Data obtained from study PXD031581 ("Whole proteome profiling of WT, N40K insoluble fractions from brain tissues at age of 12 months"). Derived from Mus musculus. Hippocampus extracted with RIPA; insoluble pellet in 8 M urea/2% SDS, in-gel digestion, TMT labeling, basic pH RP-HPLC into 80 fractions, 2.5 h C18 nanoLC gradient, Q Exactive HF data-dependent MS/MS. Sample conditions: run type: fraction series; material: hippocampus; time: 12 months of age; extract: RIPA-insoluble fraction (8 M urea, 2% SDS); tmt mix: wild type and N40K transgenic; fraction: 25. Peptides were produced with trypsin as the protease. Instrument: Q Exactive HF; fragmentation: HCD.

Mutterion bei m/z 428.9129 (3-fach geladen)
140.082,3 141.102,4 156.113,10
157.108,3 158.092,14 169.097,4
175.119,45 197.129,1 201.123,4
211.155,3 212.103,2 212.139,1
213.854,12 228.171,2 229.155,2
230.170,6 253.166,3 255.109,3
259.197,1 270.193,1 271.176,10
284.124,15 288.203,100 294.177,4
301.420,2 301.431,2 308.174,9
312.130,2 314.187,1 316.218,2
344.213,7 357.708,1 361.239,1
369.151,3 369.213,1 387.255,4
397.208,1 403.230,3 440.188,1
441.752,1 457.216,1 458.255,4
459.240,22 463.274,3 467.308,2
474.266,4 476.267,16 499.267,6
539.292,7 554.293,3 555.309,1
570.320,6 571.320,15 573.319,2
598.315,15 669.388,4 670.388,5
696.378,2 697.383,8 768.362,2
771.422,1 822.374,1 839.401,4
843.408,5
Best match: (+229.16)-GGDRVPADLR
Match confidence: moderate, 75%
Close rivals: (+229.16)-GGDRVPADIR [very low, 20%]
Leucine and isoleucine cannot be told apart here.
Measured neutral mass: 1283.717 Da
Assigned peaks (first sequence): y2 at 288.20, y1 at 175.12, b3 at 459.24, internal-PAD at 284.12, b4-NH3 at 598.32, y5 at 571.32, y1-NH3 at 158.09, y2-NH3 at 271.18, b4++ at 308.17, b5-NH3 at 697.38, b2 at 344.21, tag ion at 230.17, b8++ at 499.27, y6 at 670.39, internal-PA at 169.10, internal-PA-CO at 141.10, y4 at 474.27, y1-H2O at 157.11, y5-NH3 at 554.29, y3 at 403.23, a2 at 316.22, y2-H2O at 270.19, b7++ at 441.75, a1 at 259.20, internal-VP at 197.13, internal-PADL at 397.21, b5++ at 357.71